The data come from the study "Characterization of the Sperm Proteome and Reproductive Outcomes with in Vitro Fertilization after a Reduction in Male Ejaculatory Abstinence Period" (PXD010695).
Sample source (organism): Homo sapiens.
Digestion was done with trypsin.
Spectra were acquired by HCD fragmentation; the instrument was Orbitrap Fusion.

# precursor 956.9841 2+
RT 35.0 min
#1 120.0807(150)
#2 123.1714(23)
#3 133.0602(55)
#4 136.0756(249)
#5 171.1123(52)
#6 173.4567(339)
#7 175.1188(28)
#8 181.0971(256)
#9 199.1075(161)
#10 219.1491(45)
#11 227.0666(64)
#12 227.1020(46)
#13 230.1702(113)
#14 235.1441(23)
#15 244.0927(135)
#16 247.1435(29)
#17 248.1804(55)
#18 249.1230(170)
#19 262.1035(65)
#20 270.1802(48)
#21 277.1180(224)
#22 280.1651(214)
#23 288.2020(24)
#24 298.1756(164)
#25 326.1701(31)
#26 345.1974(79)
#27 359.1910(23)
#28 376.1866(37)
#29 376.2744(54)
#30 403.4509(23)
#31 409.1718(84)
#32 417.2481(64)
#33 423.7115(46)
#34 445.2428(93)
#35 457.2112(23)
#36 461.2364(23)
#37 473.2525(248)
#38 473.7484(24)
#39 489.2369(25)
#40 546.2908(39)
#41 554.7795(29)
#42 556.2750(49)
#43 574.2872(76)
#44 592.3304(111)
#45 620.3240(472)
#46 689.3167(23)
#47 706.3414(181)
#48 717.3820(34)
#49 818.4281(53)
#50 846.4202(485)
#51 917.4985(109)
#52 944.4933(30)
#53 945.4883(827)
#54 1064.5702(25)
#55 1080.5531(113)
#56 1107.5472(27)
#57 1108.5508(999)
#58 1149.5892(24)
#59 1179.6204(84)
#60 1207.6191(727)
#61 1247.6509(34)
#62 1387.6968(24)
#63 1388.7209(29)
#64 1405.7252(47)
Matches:
1. [TMT6plex]-DQFPEVYVPTVFEN: 99%
Calculated monoisotopic mass: 1911.9457 Da
Backbone bonds with an ion: 12 of 13
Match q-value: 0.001
Measured neutral mass: 1911.954 Da
Order not shown by the fragments: P9-T10
Explained peaks: 120.08 [F immonium]; 133.06 [y1]; 136.08 [Y immonium]; 171.11 [internal PT-CO]; 181.10 [internal PT-H2O]; 199.11 [internal PT]; 219.15 [internal VF-CO]; 227.10 [internal PE]; 230.17 [intact tag]; 244.09 [y2-H2O]; 247.14 [internal VF]; 249.12 [internal FE-CO]; 262.10 [y2]; 277.12 [internal FE]; 280.17 [internal VPT-H2O]; 298.18 [internal VPT]; 326.17 [internal PEV]; 345.20 [b1]; 376.19 [internal VFE]; 409.17 [y3]; 445.24 [internal PTVF]; 461.24 [internal YVPT]; 473.25 [b2]; 489.24 [internal PEVY]; 574.29 [internal PTVFE]; 592.33 [a3]; 620.32 [b3]; 689.32 [y6-NH3]; 706.34 [y6]; 717.38 [b4]; 818.43 [a5]; 846.42 [b5]; 917.50 [a6]; 945.49 [b6]; 1080.55 [a7]; 1108.55 [b7]; 1179.62 [a8]; 1207.62 [b8]; 1405.73 [b10]